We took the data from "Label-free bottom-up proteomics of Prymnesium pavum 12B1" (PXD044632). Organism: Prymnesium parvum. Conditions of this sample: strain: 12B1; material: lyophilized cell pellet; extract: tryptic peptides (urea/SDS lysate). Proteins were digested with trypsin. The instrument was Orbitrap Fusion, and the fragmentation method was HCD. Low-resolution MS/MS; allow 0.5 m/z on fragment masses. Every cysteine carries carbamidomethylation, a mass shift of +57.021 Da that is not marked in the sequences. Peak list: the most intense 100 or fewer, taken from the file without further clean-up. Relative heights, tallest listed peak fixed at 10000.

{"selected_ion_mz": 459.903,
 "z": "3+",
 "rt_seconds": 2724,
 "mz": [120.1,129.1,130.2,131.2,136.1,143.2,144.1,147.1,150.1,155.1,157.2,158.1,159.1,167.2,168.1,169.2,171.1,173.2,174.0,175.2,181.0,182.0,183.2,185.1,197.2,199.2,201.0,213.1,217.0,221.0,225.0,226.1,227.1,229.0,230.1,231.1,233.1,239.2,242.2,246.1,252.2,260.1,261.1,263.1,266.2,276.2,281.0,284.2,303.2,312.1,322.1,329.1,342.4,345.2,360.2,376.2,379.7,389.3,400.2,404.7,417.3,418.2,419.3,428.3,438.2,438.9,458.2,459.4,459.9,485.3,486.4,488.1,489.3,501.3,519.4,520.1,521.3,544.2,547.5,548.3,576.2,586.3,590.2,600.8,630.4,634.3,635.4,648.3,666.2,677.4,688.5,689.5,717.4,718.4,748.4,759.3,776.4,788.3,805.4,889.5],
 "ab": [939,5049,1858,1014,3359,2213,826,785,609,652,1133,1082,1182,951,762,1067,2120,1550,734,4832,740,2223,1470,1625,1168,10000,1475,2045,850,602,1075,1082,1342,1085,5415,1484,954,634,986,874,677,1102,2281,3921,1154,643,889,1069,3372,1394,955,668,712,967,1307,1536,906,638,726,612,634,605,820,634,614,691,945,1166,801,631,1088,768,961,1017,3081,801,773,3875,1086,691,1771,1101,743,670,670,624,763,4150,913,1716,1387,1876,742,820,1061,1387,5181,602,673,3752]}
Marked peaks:
175.2 → y1+ +R
303.2 → y2+ +K
648.3 → y5+ +ESE
776.4 → y6+ +Q
889.5 → y7+ +L
576.2 → y9++ +DM(+15.99)
227.1 → b2+ +LL
489.3 → b4+ +DM(+15.99)
501.3 → y4-H2O+
630.4 → y5-H2O+
199.2 → a2+
Possible peptides:
1. LLDM(+15.99)LQESEKR - 99%
Calculated mass: 1376.6970 Da
Bonds covered: 6 of 10
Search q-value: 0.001
Observed mass: 1376.687 Da